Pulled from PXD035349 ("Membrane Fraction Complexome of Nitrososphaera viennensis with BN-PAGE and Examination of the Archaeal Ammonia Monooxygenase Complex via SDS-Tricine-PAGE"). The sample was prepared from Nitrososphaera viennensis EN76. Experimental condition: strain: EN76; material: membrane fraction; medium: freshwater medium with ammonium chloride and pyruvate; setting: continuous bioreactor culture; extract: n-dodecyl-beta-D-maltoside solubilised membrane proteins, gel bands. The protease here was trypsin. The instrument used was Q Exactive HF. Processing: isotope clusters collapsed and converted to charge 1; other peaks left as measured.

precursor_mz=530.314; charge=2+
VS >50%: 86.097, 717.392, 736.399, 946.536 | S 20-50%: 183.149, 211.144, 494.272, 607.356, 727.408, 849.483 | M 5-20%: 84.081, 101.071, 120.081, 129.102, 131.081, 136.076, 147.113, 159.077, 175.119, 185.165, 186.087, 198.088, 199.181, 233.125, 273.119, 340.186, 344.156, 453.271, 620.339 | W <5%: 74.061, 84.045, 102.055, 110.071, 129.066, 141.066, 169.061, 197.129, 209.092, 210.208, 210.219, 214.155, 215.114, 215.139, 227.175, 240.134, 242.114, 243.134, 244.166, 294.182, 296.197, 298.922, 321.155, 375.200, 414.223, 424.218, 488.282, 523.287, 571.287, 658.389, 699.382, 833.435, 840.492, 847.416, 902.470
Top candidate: IPIEIGVYR
Probability: 99%
Formula: C50H82N12O13 | Calculated monoisotopic mass: 1058.6124 Da | Intensity explained: 51% | Bond coverage: 6 of 8 | Taxon: Nitrososphaera viennensis | Observed mass: 1058.613 Da | Order taken from the database: G6-Y8
Ion assignments:
84.045  immonium E-18
86.097  immonium L/I
102.055  immonium E
136.076  immonium Y
175.119  y1
183.149  a2
211.144  b2
215.139  int. IE-28
243.134  int. IE
321.155  y2-17
340.186  int. PIE
453.271  b4
494.272  y4
607.356  y5
736.399  y6
849.483  y7
946.536  y8